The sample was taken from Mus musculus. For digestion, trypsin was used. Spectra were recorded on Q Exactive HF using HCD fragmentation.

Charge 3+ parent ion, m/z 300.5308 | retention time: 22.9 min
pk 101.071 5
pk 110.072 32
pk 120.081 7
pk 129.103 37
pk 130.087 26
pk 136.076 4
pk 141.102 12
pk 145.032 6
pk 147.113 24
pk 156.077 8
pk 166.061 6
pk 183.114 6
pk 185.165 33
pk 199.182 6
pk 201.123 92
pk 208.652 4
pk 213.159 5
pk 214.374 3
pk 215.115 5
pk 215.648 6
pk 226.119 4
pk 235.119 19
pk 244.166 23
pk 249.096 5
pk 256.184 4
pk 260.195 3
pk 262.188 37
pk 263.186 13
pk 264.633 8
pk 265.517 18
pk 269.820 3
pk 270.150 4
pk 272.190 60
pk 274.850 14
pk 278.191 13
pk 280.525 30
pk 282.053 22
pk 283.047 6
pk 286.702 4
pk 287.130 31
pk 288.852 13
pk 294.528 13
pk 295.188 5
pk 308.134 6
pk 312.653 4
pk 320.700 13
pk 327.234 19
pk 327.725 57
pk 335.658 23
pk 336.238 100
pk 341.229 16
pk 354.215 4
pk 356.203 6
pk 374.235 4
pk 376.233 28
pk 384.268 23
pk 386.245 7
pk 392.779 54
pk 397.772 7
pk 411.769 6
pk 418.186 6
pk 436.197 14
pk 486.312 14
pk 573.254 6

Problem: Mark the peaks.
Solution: 147.113 is y1 +K, 260.195 is y2 +I, 208.652 is y3^2 +R, 286.702 is y4^2 +R, 336.238 is y5^2 +V, 392.779 is y6^2 +L, 262.188 is y6^3, 320.700 is b5^2, 129.103 is y1-H2O, 130.087 is y1-NH3, 278.191 is y4-NH3^2, 327.725 is y5-NH3^2, 384.268 is y6-NH3^2, 201.123 is a2, 294.528 is precursor-H2O^3

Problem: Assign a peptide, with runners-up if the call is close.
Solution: DLVRRIK - 98%